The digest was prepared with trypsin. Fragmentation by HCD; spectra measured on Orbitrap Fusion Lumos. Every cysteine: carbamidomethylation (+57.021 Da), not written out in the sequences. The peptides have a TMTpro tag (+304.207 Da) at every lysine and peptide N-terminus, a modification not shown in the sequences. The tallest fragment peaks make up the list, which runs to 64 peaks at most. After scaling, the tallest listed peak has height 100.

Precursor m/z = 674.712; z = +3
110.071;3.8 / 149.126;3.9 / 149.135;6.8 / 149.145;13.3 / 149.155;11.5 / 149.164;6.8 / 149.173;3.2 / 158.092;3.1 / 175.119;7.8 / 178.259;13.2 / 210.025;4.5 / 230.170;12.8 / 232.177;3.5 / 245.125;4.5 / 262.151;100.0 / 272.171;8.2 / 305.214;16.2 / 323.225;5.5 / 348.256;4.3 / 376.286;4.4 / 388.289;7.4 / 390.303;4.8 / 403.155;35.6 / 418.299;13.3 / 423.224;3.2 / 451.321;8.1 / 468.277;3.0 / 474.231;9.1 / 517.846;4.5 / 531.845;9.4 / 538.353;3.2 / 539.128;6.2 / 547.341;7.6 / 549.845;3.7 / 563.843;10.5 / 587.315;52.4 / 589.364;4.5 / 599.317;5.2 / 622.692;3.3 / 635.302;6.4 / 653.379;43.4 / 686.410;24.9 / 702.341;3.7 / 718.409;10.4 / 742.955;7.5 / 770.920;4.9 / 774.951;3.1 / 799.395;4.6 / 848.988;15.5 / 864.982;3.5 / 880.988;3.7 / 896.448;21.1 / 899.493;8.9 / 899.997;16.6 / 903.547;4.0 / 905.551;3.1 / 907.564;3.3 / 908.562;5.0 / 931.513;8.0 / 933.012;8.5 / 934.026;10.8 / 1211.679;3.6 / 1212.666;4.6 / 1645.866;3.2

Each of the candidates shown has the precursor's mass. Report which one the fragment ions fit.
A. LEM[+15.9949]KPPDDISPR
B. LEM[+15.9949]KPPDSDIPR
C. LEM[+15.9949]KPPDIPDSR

Candidate C. Count the b and y ions that match: 10 for A, 10 for B and 13 for C.

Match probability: 99%
Ion assignments: 158.092 [y1-NH3], 175.119 [y1], 245.125 [y2-NH3], 262.151 [y2], 305.214 [tag ion], 390.303 [a1], 418.299 [b1], 423.224 [int. PPDI], 474.231 [y4], 547.341 [b2], 563.843 [b4^2], 587.315 [y5], 635.302 [int. PPDIPD], 653.379 [precursor-CH4SO^3], 702.341 [y6], 718.409 [b7^2], 774.951 [b8^2], 799.395 [y7], 880.988 [b10^2], 896.448 [y8]